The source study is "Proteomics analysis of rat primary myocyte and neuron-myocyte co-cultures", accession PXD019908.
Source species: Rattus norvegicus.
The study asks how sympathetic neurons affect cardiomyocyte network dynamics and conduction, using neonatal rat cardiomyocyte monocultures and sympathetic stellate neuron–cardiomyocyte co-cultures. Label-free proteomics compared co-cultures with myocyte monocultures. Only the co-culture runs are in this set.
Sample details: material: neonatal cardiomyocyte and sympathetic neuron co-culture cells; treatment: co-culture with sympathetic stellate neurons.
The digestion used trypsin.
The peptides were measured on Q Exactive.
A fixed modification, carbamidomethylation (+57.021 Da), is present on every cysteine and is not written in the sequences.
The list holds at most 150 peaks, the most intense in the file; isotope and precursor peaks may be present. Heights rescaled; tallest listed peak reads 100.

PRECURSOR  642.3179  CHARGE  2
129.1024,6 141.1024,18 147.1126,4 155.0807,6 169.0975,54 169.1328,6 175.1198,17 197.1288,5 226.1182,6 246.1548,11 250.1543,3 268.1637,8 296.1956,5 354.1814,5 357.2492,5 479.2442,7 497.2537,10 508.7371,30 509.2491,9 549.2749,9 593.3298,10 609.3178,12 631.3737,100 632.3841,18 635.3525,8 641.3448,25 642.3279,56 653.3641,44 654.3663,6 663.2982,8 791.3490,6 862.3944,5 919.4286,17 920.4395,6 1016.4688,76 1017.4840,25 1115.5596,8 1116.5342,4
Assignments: y1 +R at 175.1198, y2 +A at 246.1548, y6 at 663.2982, y7 +Q at 791.3490, y8 +A at 862.3944, y9 +G at 919.4286, y10 +P at 1016.4688, y10(2+) at 508.7371, y11 +V at 1115.5596, b2 +AP at 169.0975, b3 +V at 268.1637, y11-H2O(2+) at 549.2749, b3-H2O at 250.1543, a2 at 141.1024, internal-PG at 155.0807, internal-PV-CO at 169.1328, internal-PV at 197.1288, internal-PGA at 226.1182, y9 iso1 at 920.4395
Assignment: APVPGAQNSSEAR (prob. 99%)
Formula: C52H86N18O20
Precursor mass error: -4.1 ppm
Share of listed intensity explained: 46%
Bond coverage: 8 of 12
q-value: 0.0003
Protein match: Stomatin-like protein 2, mitochondrial (Stoml2, Q4FZT0)
Location: 322-334
Organism: Rattus norvegicus
Stretches of unproven order: A1-P2, N8-E11